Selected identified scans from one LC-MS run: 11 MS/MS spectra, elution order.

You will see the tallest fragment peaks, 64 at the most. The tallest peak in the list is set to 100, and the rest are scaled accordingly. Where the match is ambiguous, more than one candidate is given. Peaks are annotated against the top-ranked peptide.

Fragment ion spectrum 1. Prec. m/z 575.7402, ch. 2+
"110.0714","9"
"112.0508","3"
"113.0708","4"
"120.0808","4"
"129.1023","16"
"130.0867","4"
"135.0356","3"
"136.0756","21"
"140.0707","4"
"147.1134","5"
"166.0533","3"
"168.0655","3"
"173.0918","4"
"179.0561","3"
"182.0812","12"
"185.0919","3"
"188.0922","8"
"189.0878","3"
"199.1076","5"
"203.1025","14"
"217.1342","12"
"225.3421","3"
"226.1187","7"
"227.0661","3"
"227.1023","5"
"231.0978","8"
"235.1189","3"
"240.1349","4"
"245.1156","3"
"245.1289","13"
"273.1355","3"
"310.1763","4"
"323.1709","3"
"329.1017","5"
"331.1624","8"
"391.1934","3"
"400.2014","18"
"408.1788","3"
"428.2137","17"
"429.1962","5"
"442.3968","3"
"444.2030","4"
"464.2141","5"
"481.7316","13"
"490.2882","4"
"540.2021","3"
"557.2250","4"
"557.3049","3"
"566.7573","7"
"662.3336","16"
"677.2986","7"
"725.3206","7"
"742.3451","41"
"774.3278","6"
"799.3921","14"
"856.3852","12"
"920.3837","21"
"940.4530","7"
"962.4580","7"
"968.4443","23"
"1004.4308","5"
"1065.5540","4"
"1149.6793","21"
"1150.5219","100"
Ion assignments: 182.0812 y1 | 310.1763 y2 | 677.2986 y5 | 920.3837 y7 | 231.0978 b2 | 856.3852 y7-CH4SO | 203.1025 a2 | 136.0756 Imm-Y
Call: TEDQGM[Oxidation]YKY
Assignment confidence: 0.90

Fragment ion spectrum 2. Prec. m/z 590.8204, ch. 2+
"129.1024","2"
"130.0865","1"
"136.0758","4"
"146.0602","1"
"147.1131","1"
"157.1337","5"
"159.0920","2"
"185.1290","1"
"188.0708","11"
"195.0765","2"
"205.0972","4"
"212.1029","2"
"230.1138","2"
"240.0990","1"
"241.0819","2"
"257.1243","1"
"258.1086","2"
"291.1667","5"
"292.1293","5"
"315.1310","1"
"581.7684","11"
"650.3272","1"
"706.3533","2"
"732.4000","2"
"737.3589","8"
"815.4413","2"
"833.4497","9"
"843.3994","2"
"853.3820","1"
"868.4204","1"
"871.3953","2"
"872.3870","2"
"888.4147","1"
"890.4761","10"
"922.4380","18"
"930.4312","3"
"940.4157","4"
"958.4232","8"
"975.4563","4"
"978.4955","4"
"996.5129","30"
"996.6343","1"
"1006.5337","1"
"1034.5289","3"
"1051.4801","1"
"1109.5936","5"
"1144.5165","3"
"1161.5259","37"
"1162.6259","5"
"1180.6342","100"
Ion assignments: 147.1131 y1 | 291.1667 y3 | 732.4000 y7 | 833.4497 y8 | 996.5129 y9 | 1109.5936 y10 | 185.1290 b2 | 890.4761 b8 | 1034.5289 b10 | 129.1024 y1-H2O | 130.0865 y1-NH3 | 815.4413 y8-H2O | 978.4955 y9-H2O | 157.1337 a2 | 1006.5337 a10 | 1180.6342 p | 136.0758 Imm-Y
Call: ALYTARVDGSK
Assignment confidence: 0.99
Further peaks fit a co-eluting peptide: QEGQSRTTSW, 2+, precursor 590.27. Ions: 205.0972 y1 | 258.1086 b2 | 292.1293 y2 | 315.1310 b3 | 650.3272 y5 | 737.3589 y6 | 888.4147 b8 | 922.4380 y8 | 975.4563 b9 | 1051.4801 y9

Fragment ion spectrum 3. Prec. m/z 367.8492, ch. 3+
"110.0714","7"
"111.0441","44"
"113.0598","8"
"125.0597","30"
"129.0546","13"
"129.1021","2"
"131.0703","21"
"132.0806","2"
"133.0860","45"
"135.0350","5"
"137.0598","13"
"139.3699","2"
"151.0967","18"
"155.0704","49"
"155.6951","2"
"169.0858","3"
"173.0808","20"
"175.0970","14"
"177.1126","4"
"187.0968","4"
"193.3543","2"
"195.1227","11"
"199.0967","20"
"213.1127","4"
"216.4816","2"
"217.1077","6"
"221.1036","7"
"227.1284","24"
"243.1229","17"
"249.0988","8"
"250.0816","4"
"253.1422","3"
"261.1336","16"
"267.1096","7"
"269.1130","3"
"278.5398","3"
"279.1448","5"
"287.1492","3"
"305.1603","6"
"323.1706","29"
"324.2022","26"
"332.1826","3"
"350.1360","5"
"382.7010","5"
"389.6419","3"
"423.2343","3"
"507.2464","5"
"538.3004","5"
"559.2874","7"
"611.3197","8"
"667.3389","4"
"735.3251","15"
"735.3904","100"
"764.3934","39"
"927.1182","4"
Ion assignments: 269.1130 y2 | 213.1127 y3²⁺ | 538.3004 y4 | 667.3389 y5 | 764.3934 y6 | 382.7010 y6²⁺ | 110.0714 Imm-H
Call: AEHPELRSY
Assignment confidence: 0.90

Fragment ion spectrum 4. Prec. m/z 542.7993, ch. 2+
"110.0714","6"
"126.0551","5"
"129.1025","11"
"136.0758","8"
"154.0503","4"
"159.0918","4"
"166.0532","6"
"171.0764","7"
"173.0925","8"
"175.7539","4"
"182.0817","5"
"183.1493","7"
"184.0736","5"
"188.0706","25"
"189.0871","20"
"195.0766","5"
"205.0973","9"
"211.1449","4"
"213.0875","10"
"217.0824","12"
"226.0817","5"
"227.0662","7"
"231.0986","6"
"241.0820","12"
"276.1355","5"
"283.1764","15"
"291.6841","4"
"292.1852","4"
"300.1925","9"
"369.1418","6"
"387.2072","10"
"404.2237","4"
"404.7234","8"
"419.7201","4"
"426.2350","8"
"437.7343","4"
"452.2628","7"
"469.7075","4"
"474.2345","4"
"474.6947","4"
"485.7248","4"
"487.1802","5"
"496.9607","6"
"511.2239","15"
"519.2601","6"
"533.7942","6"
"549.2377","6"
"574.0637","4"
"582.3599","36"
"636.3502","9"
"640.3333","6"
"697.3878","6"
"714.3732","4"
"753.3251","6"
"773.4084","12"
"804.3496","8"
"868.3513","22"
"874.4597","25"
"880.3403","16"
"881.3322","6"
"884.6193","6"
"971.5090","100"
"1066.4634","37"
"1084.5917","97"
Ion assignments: 182.0817 y1 | 636.3502 y5 | 773.4084 y6 | 387.2072 y6²⁺ | 874.4597 y7 | 437.7343 y7²⁺ | 971.5090 y8 | 211.1449 b2 | 452.2628 b8²⁺ | 183.1493 a2 | 533.7942 p-H2O²⁺ | 1084.5917 p | 110.0714 Imm-H | 136.0758 Imm-Y
Call: IPTHVRAQY
Assignment confidence: 0.95
Further peaks fit a co-eluting peptide: SEDSM[Oxidation]KDAW, 2+, precursor 542.72. Ions: 205.0973 y1 | 217.0824 b2 | 276.1355 y2 | 519.2601 y4 | 753.3251 y6 | 868.3513 y7 | 880.3403 b8

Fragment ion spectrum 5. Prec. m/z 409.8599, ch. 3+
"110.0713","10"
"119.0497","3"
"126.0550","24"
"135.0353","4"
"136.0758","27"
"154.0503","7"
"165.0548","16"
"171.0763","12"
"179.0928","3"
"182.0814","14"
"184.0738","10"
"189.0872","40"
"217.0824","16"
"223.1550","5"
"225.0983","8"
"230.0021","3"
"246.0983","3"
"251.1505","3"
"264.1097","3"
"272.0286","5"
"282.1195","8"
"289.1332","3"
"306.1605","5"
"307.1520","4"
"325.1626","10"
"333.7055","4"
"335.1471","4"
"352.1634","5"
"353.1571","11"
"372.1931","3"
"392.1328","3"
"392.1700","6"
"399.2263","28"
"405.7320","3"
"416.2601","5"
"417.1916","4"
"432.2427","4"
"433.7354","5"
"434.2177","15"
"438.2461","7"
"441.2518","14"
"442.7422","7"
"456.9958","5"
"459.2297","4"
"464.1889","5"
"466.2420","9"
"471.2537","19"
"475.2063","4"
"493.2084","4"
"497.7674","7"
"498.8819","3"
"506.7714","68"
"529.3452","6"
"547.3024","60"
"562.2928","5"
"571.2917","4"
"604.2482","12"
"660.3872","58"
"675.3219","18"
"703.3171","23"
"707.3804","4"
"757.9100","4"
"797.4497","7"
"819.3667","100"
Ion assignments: 182.0814 y1 | 475.2063 b4 | 604.2482 b5 | 703.3171 b6 | 352.1634 b6²⁺ | 459.2297 b8²⁺ | 675.3219 a6 | 110.0713 Imm-H | 136.0758 Imm-Y
Call: AEHHEVLTEY
Assignment confidence: 0.90

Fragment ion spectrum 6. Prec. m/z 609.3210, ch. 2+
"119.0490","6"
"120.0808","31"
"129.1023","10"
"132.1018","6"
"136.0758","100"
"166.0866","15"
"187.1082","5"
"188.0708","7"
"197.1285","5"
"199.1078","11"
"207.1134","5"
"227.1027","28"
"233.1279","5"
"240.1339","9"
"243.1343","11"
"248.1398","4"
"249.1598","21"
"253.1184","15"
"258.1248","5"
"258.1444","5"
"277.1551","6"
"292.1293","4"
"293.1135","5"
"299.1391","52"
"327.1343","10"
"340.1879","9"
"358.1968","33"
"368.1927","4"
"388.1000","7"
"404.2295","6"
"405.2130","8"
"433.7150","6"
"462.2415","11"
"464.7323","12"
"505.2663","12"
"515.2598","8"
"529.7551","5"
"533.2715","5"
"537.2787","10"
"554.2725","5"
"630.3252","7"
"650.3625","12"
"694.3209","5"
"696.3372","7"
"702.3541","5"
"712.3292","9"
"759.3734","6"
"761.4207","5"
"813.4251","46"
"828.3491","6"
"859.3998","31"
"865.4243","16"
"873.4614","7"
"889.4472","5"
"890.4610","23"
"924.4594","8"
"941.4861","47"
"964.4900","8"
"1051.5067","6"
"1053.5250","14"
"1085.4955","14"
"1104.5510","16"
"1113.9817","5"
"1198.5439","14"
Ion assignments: 166.0866 y1 | 537.2787 y4 | 650.3625 y5 | 813.4251 y6 | 941.4861 y7 | 1104.5510 y8 | 277.1551 b2 | 405.2130 b3 | 924.4594 y7-NH3 | 462.2415 y7-H2O²⁺ | 249.1598 a2 | 533.2715 int QYIQ | 120.0808 Imm-F | 136.0758 Imm-Y
Call: IYQYIQSRF
Assignment confidence: 0.99
Further peaks fit a co-eluting peptide: YYEKQFPEI, 2+, precursor 608.80. Ions: 132.1018 y1 | 327.1343 b2 | 358.1968 y3 | 505.2663 y4 | 712.3292 b5 | 761.4207 y6 | 859.3998 b6 | 890.4610 y7 | 1053.5250 y8 | 1085.4955 b8

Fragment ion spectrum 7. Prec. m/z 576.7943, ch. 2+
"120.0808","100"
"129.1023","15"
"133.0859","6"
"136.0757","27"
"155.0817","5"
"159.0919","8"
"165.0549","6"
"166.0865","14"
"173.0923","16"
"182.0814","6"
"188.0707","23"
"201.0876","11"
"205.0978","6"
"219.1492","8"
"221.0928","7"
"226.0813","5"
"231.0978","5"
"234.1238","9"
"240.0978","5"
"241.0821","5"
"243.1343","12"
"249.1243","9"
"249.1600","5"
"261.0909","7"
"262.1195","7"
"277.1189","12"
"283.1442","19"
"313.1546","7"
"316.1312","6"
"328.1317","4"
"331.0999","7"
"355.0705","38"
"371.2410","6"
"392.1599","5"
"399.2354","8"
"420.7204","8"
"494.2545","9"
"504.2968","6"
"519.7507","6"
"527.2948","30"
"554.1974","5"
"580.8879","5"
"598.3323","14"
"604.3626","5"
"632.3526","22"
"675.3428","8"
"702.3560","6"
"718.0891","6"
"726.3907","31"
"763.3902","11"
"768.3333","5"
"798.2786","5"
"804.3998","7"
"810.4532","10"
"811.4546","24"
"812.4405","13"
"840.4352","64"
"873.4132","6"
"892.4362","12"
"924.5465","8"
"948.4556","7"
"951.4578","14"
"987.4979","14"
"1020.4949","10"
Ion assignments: 166.0865 y1 | 313.1546 y2 | 399.2354 b3 | 527.2948 b4 | 598.3323 b5 | 726.3907 b6 | 840.4352 b7 | 420.7204 b7²⁺ | 987.4979 b8 | 494.2545 b8²⁺ | 371.2410 a3 | 812.4405 a7 | 120.0808 Imm-F
Call: REIQAQNFF
Assignment confidence: 0.99

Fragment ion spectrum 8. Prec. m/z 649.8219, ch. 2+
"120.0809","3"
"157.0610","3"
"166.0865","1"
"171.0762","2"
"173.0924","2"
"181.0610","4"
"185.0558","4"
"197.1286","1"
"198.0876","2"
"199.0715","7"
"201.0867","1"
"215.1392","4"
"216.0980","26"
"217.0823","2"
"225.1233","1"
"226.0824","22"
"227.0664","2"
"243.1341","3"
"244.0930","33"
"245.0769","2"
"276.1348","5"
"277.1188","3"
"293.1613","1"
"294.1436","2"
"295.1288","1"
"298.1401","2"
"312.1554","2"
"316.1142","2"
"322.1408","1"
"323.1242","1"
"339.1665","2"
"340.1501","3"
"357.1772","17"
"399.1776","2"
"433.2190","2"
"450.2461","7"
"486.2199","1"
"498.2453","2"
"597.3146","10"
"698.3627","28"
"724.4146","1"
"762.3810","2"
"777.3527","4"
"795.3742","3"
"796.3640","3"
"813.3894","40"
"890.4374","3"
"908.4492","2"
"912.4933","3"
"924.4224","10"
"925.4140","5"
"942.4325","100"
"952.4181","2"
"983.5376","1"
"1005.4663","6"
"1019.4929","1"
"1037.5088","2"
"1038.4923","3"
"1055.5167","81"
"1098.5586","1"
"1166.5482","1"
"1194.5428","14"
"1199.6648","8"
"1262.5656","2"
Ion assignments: 399.1776 y3 | 498.2453 y4 | 724.4146 y6 | 912.4933 y8 | 983.5376 y9 | 1098.5586 y10 | 201.0867 b2 | 316.1142 b3 | 173.0924 a2
Call: AEDASTLIVGHW
Assignment confidence: 0.90
Further peaks fit a co-eluting peptide: NEIEDTFRQF, 2+, precursor 649.80. Ions: 166.0865 y1 | 244.0930 b2 | 294.1436 y2 | 357.1772 b3 | 450.2461 y3 | 486.2199 b4 | 597.3146 y4 | 698.3627 y5 | 813.3894 y6 | 942.4325 y7 | 1005.4663 b8 | 1055.5167 y8

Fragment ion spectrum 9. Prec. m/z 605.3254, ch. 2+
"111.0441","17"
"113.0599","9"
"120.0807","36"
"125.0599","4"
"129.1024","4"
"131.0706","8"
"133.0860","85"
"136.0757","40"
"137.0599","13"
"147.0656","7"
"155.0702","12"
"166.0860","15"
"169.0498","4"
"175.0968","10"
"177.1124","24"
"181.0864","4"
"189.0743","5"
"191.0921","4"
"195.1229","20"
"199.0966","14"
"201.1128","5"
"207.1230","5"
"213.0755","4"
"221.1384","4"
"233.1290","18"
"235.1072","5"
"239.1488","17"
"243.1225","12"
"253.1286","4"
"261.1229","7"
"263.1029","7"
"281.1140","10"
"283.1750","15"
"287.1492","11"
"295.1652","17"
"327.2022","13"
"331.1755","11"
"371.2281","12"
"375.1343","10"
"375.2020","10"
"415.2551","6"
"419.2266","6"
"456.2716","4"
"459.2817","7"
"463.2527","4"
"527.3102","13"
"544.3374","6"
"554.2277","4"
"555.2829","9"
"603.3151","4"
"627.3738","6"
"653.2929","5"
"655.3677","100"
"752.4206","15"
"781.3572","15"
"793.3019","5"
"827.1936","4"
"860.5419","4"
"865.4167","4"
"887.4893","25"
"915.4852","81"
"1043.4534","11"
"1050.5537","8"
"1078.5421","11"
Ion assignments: 295.1652 y2 | 555.2829 y4 | 456.2716 b3 | 527.3102 b4 | 655.3677 b5 | 752.4206 b6 | 915.4852 b7 | 1078.5421 b8 | 627.3738 a5 | 887.4893 a7 | 1050.5537 a8 | 136.0757 Imm-Y
Call: RWLAQPYYL
Assignment confidence: 0.99

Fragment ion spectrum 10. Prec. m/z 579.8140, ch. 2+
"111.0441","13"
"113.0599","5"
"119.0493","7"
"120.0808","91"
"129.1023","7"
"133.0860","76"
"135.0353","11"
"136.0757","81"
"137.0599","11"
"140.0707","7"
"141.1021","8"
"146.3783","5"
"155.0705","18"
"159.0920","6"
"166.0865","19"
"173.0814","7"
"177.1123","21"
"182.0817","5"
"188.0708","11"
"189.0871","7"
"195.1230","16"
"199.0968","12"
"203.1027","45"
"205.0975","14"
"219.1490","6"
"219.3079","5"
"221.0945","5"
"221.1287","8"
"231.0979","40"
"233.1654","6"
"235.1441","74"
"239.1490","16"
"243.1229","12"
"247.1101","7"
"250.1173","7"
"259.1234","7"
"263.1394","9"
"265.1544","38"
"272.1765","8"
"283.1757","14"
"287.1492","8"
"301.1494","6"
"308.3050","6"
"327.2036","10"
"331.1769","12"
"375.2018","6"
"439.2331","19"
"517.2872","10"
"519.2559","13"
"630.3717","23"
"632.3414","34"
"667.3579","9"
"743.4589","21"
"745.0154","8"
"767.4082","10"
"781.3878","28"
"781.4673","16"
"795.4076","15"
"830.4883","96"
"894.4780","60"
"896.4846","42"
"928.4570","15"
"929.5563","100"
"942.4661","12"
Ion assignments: 265.1544 y2 | 781.4673 y7 | 896.4846 y8 | 263.1394 b2 | 781.3878 b7 | 894.4780 b8 | 439.2331 b8-NH3²⁺ | 235.1441 a2 | 301.1494 int DGK | 120.0808 Imm-F | 136.0757 Imm-Y
Call: VYDGKFAIFV
Assignment confidence: 0.90
Further peaks fit a co-eluting peptide: TEVSLLRVGW, 2+, precursor 580.33. Ions: 205.0975 y1 | 231.0979 b2 | 517.2872 y4 | 630.3717 y5 | 743.4589 y6 | 830.4883 y7 | 929.5563 y8

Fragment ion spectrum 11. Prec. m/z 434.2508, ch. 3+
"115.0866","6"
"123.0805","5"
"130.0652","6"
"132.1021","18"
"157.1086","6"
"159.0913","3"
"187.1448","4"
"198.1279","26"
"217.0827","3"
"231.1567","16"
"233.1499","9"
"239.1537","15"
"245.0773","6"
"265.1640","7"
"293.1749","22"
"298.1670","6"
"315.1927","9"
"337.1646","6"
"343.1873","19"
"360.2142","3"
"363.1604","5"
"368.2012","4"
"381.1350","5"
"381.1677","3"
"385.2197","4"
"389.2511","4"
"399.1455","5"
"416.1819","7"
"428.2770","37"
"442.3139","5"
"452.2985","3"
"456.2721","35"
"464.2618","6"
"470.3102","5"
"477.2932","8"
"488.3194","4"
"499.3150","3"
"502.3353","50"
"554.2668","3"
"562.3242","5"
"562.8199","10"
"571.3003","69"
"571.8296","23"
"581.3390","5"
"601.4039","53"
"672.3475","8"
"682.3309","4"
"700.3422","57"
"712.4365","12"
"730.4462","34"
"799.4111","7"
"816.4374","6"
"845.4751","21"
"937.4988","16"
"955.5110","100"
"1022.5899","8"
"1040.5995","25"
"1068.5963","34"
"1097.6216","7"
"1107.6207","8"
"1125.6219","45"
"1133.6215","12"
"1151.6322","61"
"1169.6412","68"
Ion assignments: 132.1021 y1 | 233.1499 y2 | 502.3353 y4 | 601.4039 y5 | 730.4462 y6 | 845.4751 y7 | 343.1873 b2 | 456.2721 b3 | 571.3003 b4 | 700.3422 b5 | 799.4111 b6 | 955.5110 b7 | 1068.5963 b8 | 1169.6412 b9 | 712.4365 y6-H2O | 682.3309 b5-H2O | 937.4988 b7-H2O | 1151.6322 b9-H2O | 315.1927 a2 | 428.2770 a3 | 672.3475 a5 | 1040.5995 a8 | 217.0827 int DE-CO | 245.0773 int DE | 385.2197 int EVR | 470.3102 int VRLT | 159.0913 Imm-W
Call: RWLDEVRLTL
Assignment confidence: 0.99

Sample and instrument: Sampled organism(s): Homo sapiens. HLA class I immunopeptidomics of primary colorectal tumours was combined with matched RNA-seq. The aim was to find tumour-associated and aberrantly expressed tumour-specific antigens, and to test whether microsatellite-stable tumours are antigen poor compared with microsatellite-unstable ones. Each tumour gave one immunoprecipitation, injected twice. Conditions of this sample: material: primary tumor tissue (sigmoid colon); clinical group: colon adenocarcinoma; extract: HLA class I peptides (W6/32 immunoprecipitation). The peptides went into the measurement without being digested by a protease. Spectra were acquired on Orbitrap Ascend.